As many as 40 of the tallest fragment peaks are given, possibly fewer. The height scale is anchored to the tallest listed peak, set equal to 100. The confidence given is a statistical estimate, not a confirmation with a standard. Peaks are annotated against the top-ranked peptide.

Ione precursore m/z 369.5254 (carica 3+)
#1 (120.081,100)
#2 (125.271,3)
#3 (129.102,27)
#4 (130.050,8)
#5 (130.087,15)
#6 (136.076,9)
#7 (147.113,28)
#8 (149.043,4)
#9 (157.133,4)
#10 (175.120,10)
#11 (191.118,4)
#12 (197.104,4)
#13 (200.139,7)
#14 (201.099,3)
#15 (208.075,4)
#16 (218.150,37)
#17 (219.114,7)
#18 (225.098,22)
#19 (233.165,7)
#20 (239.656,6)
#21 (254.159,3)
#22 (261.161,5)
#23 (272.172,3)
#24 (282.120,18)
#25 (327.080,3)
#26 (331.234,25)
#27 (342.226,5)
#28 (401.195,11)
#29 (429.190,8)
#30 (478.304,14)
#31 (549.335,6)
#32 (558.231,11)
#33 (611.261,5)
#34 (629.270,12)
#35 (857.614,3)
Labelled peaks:
| m/z | ion |
|---|---|
| 147.113 | y1 +K |
| 218.150 | y2 +A |
| 331.234 | y3 +L |
| 478.304 | y4 +F |
| 239.656 | y4 2+ |
| 549.335 | y5 +A |
| 225.098 | b2 +SH |
| 282.120 | b3 +G |
| 429.190 | b4 +F |
| 558.231 | b5 +E |
| 629.270 | b6 +A |
| 129.102 | y1-H2O |
| 130.087 | y1-NH3 |
| 200.139 | y2-H2O |
| 611.261 | b6-H2O |
| 197.104 | a2 |
| 401.195 | a4 |
| 191.118 | internal-AF-CO |
| 219.114 | internal-AF |
| 233.165 | internal-FL-CO |
| 261.161 | internal-FL |
| 120.081 | immonium F |
Best match: SHGFEAFLAK (very high)
Modifications: none; Chemical formula: C52H75N13O14; Calculated mass: 1105.5556 Da; Precursor error: -1.1 ppm; Matched intensity: 86%

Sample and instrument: Proteolytic enzyme: trypsin. The experiment used Q Exactive HF as its mass spectrometer.